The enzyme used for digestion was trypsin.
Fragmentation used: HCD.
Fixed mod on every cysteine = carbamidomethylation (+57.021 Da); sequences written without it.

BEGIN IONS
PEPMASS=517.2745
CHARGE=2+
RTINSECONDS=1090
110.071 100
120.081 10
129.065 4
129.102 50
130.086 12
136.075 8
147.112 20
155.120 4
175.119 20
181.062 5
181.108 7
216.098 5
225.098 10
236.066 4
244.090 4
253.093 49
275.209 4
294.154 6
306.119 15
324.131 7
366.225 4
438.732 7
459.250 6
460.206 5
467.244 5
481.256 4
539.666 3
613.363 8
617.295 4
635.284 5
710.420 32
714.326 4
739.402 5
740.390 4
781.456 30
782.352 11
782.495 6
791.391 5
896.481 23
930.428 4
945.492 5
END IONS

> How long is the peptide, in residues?
A total of 9 residues.

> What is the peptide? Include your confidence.
1) HDAPPVIER, 0.99

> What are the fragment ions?
immonium H at 110.071; y1 at 175.119; a2 at 225.098; b2 at 253.093; b3-H2O at 306.119; b3 at 324.131; y5 at 613.363; y6 at 710.420; y7 at 781.456; y8 at 896.481

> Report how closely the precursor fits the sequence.
Calculated m/z 517.2749 implies an error of -0.8 ppm.

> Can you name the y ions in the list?
y1, y5, y6, y7 and y8.